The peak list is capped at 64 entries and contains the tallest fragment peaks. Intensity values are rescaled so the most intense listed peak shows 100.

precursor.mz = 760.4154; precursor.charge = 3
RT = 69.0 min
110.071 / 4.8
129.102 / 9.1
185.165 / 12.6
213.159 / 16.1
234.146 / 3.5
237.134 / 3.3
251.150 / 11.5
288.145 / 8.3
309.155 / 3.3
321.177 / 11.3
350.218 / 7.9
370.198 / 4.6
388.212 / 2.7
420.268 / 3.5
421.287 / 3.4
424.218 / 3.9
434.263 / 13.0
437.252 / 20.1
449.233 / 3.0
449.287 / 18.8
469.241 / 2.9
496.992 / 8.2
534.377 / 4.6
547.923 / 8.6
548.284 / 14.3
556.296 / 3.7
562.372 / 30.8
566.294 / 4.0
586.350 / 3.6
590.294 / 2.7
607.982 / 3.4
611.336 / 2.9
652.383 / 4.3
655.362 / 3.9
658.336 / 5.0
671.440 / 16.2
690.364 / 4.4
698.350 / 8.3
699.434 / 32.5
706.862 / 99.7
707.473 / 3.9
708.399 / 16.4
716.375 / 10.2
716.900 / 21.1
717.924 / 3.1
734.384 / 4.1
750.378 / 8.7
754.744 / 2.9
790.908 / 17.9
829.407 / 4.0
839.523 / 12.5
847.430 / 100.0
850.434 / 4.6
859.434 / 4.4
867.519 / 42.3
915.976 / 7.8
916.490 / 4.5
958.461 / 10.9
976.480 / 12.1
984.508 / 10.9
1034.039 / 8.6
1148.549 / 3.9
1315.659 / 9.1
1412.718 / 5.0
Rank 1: IVVHLHPAPPNKEPGPFQSSK [0.99]
Mods: none
Chemical formula: C105H163N29O28
Theoretical neutral mass: 2278.2222 Da
Precursor mass error: +0.9 ppm
Share of listed intensity explained: 83%
Organism: Homo sapiens
Measured neutral mass: 2278.224 Da
Order taken from the database: I1-V2, P7-A8, P10-K12, G15-F17, S20-K21
Identified fragments: 110.071 -> immonium H, 129.102 -> y1-H2O, 185.165 -> a2, 213.159 -> b2, 234.146 -> y2, 237.134 -> int(VH), 251.150 -> int(HL), 309.155 -> int(PPN), 321.177 -> y3, 350.218 -> b6++, 388.212 -> int(HLH), 424.218 -> y8++, 434.263 -> b8++, 437.252 -> int(PPNK), 449.233 -> y4, 449.287 -> b4, 469.241 -> int(PNKE), 534.377 -> a5, 562.372 -> b5, 566.294 -> int(PPNKE), 652.383 -> b12++, 658.336 -> y12++, 698.350 -> y13-NH3++, 699.434 -> b6, 706.862 -> y13++, 708.399 -> b13-NH3++, 716.900 -> b13++, 750.378 -> y7, 754.744 -> precursor-NH3+++, 790.908 -> y15++, 839.523 -> a8, 847.430 -> y8, 850.434 -> y16-H2O++, 859.434 -> y16++, 867.519 -> b8, 915.976 -> y17++, 958.461 -> y9-H2O, 976.480 -> y9, 984.508 -> y18++, 1034.039 -> y19++, 1315.659 -> y12, 1412.718 -> y13

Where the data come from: Biological source: Homo sapiens. Proteins were cut into peptides with trypsin. How were the ions fragmented? By HCD.